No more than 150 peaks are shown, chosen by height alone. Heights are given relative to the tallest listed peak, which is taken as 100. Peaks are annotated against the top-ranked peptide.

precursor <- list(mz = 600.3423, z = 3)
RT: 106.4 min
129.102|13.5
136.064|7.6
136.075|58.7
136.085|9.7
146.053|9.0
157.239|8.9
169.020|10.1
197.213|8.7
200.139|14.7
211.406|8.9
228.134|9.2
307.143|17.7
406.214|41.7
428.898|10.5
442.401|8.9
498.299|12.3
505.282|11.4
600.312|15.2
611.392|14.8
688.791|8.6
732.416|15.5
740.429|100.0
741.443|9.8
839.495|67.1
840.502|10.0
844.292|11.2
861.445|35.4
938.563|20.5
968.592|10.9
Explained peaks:
- b(6), 740.429
- b(7), 839.495
- y(3), 406.214
- y(7), 861.445
- b(8), 938.563
- y(2), 307.143
- y(6), 732.416
- b(5), 611.392
- int(NL-CO), 200.139
- y(1)-H2O, 129.102
- b(4), 498.299
- y(4), 505.282
- b(7) 13C, 840.502
- int(NL), 228.134
Possible peptides:
* RLEVIEVVENLVVC[Carbamidomethyl]K, probability 0.99
Mods: carbamidomethylation on C14; Molecular formula: C79H139N21O24S; Theoretical neutral mass: 1798.0023 Da; Precursor error: +1.6 ppm; Share of listed intensity explained: 66%; Cleavages seen: 9 of 14; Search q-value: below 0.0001; Protein match: Type II restriction enzyme BsuMI component YdiR (ydiR, O35025); Precursor neutral mass: 1798.005 Da; Order taken from the database: R1-V4, N10-L11, C14-K15

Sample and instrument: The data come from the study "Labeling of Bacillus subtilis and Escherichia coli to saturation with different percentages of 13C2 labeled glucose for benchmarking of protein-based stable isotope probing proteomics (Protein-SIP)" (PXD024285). Species in the dataset: Escherichia coli and Bacillus subtilis subsp. subtilis 6051-HGW. Cell pellets lysed in SDS/DTT buffer at 95 °C, FASP tryptic digestion; 400-800 ng peptides on C18 precolumn and 50 cm PepMap C18 column, 140 min gradient, Q Exactive Plus, MS1 resolution 70,000, data-dependent MS/MS. Conditions of this sample: strain: ATCC 6051; material: cells; medium: Bacillus minimal medium with glucose; treatment: glucose-2-13C labeling; dose: 0% 13C2 glucose (natural abundance). Protease for the digest: trypsin. These are HCD spectra acquired on Q Exactive Plus.